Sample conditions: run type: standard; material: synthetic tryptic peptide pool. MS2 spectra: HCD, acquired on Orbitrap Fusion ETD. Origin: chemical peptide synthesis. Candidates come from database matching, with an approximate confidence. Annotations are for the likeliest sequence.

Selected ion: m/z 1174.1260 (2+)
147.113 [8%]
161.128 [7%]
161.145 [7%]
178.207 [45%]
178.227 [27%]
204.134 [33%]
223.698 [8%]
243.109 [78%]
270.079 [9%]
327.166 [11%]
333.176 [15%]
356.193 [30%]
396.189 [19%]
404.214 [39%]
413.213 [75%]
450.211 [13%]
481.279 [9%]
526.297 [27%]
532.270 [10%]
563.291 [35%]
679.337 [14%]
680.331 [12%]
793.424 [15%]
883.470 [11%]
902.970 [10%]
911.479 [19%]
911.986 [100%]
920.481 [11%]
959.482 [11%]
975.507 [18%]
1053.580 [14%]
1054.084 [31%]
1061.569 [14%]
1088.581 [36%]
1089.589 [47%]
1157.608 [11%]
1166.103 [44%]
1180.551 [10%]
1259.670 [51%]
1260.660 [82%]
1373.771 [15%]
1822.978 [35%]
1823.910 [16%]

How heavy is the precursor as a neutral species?
2346.237 Da [(m/z − 1.00728) × 2].

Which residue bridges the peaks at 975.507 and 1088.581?
The separation is 113.074, consistent with leucine or isoleucine (L/I) at residue mass 113.084.

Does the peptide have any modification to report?
No, nothing to report.

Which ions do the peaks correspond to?
147.113 (y(1)); 204.134 (y(2)); 333.176 (y(3)); 404.214 (y(4)); 450.211 (int(PQSH)); 526.297 (b(5)); 532.270 (y(5)); 563.291 (int(PQSHL)); 679.337 (y(6)); 680.331 (y(6) 13C); 902.970 (y(16)-NH3²⁺); 911.479 (y(16)²⁺); 920.481 (y(8)); 959.482 (y(17)-H2O²⁺); 975.507 (b(9)); 1088.581 (b(10)); 1089.589 (b(10) 13C); 1259.670 (y(11))

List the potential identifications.
QLGLNPQSHLPELQLFQAEGK - secure, 98%

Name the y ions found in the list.
y1, y2, y3, y4, y5, y6, y8, y11 and y16.

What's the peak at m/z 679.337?
The ion at m/z 679.337 is y(6), corresponding to the last 6 residues (FQAEGK), charge 1+.